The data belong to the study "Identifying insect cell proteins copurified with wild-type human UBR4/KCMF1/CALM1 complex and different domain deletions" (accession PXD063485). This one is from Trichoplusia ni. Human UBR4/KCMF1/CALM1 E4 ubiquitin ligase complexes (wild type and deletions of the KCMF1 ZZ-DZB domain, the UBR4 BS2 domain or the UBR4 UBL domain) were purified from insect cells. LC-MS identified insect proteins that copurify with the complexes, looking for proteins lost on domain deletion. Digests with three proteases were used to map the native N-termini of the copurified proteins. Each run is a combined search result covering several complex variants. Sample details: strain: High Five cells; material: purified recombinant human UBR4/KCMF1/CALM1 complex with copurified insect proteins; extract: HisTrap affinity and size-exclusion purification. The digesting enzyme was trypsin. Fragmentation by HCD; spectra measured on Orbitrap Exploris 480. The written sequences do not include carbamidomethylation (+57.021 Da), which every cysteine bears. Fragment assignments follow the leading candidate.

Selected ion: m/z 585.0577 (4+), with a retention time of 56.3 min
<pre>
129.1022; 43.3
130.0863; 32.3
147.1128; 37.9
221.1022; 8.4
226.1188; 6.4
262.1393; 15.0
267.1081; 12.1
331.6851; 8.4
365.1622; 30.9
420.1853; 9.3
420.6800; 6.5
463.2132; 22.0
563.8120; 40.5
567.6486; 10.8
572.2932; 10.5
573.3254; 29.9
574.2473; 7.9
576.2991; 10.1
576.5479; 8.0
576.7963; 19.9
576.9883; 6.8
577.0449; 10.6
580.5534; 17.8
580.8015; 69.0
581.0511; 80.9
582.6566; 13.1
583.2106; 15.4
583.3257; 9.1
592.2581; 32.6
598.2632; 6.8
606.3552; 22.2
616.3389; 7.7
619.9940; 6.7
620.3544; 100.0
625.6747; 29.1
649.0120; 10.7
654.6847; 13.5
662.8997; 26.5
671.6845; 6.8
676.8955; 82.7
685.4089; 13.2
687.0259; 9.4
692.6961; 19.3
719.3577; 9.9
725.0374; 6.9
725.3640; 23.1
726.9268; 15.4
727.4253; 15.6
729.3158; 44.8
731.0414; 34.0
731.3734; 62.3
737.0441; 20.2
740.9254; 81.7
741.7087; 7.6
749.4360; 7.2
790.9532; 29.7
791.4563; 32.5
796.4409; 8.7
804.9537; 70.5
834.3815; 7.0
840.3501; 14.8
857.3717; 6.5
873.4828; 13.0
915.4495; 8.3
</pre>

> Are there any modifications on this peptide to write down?
The answer is no.

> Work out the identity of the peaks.
y1+ 147.1128 | y2+ 262.1393 | y4+ 463.2132 | y5+ 592.2581 | y6+ 729.3158 | y6++ 365.1622 | y7+ 857.3717 | b9++ 563.8120 | b10++ 620.3544 | b11++ 676.8955 | b12++ 740.9254 | b13++ 804.9537 | b14++ 873.4828 | b14+++ 582.6566 | b15+++ 625.6747 | b16+++ 654.6847 | b17+++ 692.6961 | b18+++ 731.0414 | y1-H2O+ 129.1022 | y1-NH3+ 130.0863 | y5-H2O+ 574.2473 | y7-NH3+ 840.3501 | y7-H2O++ 420.1853 | y7-NH3++ 420.6800 | b13-NH3++ 796.4409 | precursor-H2O++++ 580.5534 | precursor-NH3++++ 580.8015 | int. HE 267.1081 | precursor-NH3++++ M+1 581.0511 | b18+++ M+1 731.3734

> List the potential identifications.
VRCLQERLALLQQHESNDK (99%)

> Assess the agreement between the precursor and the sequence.
-0.1 ppm, based on a calculated m/z of 585.0578.

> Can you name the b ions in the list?
b9, b10, b11, b12, b13, b14, b15, b16, b17 and b18.

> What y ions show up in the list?
y1, y2, y4, y5, y6 and y7.

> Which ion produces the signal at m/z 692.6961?
Assignment for m/z 692.6961: b17+++, i.e. the first 17 residues (VRCLQERLALLQQHESN), charge 3+.